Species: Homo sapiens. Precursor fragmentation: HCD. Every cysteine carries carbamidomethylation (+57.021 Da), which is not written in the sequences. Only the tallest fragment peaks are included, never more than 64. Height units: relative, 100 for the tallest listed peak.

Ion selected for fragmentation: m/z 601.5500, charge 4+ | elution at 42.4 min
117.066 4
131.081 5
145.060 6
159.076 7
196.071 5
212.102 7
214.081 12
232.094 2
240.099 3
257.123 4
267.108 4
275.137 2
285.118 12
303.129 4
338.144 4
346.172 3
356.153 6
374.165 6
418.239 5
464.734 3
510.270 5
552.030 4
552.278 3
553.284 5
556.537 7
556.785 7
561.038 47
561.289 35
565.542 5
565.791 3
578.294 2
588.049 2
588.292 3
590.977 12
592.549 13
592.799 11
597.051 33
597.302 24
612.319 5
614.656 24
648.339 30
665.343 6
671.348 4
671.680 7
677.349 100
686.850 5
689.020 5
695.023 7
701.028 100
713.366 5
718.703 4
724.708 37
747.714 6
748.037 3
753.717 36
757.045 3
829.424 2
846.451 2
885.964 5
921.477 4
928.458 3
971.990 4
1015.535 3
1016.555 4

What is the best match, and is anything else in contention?
GSSAASTALERPSFLSQTGHGVSR - 90%

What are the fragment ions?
{"y4": 418.239, "y6": 612.319, "y7": 713.366, "y9": 928.458, "y9 2+": 464.734, "y13 2+": 686.850, "y14 3+": 510.270, "y15 2+": 829.424, "y15 3+": 553.284, "y16 2+": 885.964, "y16 3+": 590.977, "y17 2+": 921.477, "y17 3+": 614.656, "y18 3+": 648.339, "y19 3+": 677.349, "y20 3+": 701.028, "y21 3+": 724.708, "y22 3+": 753.717, "y22 4+": 565.542, "b2": 145.060, "b3": 232.094, "b4": 303.129, "b5": 374.165, "b3-H2O": 214.081, "b4-H2O": 285.118, "b5-H2O": 356.153, "a2": 117.066, "a5": 346.172, "precursor-H2O 4+": 597.051, "precursor-NH3 4+": 597.302, "int(SA-CO)": 131.081, "int(SA)": 159.076, "y22 4+ isotope": 565.791}